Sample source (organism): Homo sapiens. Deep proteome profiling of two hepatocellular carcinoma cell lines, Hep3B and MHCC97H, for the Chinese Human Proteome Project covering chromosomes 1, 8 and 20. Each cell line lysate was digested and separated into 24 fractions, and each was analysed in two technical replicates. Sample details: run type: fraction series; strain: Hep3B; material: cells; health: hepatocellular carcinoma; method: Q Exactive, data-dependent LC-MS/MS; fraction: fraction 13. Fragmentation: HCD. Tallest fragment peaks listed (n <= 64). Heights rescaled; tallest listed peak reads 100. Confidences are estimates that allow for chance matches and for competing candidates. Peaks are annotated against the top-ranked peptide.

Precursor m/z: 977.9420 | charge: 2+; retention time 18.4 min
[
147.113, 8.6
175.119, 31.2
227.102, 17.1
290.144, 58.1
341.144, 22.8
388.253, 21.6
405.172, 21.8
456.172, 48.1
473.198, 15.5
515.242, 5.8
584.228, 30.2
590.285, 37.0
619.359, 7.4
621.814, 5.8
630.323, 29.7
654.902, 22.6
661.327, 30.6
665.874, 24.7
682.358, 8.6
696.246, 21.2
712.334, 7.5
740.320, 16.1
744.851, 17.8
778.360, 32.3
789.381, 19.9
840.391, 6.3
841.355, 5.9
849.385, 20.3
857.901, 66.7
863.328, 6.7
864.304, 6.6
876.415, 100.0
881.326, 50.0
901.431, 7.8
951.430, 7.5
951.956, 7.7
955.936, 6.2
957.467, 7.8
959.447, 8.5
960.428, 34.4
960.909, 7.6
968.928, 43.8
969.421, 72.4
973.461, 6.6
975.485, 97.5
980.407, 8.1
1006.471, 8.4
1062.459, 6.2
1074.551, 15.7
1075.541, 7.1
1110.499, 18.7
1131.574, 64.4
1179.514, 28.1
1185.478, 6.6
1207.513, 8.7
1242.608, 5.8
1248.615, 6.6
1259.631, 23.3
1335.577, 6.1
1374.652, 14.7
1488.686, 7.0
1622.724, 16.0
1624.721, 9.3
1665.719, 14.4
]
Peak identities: 175.12 y1; 290.14 y2; 405.17 y3; 590.29 y5; 661.33 y6; 789.38 y7; 876.42 y8; 975.49 y9; 1074.55 y10; 1131.57 y11; 1259.63 y12; 630.32 y12++; 1374.65 y13; 1488.69 y14; 744.85 y14++; 857.90 y16++; 696.25 b6; 881.33 b8; 980.41 b9; 1665.72 b16; 957.47 y9-H2O; 1242.61 y12-NH3; 621.81 y12-NH3++; 849.39 y16-NH3++; 864.30 b8-NH3; 968.93 parent-H2O++; 969.42 parent-NH3++; 227.10 int EP; 341.14 int PEN; 456.17 int PEND; 584.23 int PENDQ
Plausible peptides:
1. (-17.03)-QEPENDQGVVSQAGKDDR: 99%
Modifications: cyclisation to pyroglutamate on the N-terminus | Chemical formula: C78H123N25O34 | Calculated mass: 1953.8664 Da | Mass error: +1.5 ppm | Explained intensity: 72% | Bonds covered: 14 of 17 | Neutral mass: 1953.869 Da | Stretches of unproven order: Q1-E2, P3-E4, G14-K15